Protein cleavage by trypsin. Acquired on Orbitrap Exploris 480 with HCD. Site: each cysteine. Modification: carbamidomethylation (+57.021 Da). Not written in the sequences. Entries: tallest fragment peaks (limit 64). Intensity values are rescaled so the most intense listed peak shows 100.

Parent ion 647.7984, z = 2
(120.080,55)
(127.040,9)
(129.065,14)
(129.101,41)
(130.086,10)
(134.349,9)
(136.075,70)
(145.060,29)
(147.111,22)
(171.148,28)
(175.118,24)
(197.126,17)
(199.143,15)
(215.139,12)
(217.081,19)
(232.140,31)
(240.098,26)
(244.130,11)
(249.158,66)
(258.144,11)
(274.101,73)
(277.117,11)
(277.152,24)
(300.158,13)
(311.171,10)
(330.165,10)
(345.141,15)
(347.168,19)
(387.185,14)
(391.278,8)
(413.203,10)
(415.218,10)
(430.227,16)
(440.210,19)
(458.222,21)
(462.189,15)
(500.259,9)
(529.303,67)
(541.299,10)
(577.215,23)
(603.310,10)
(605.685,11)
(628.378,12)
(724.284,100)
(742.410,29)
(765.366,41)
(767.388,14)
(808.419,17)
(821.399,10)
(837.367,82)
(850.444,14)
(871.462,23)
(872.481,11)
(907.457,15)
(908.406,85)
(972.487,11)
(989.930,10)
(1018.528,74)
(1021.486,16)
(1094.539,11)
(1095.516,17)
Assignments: [(175.118, "y1 +R"), (232.140, "y2 +G"), (347.168, "y3 +N[Deamidated]"), (462.189, "y4 +D"), (577.215, "y5 +D"), (724.284, "y6 +F"), (837.367, "y7 +I"), (908.406, "y8 +A"), (1021.486, "y9 +L"), (145.060, "b2 +SG"), (274.101, "b3 +E"), (387.185, "b4 +L"), (458.222, "b5 +A"), (440.210, "b5-H2O"), (430.227, "a5"), (120.080, "imm. F")]
Top candidate: SGELAIFDDN[Deamidated]GR
ID confidence: 0.98
Not ruled out: none
Mods: deamidation on N10; Chemical formula: C54H83N15O22; Bonds covered: 10 of 11; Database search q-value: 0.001; Precursor neutral mass: 1293.582 Da; Order taken from the database: S1-G2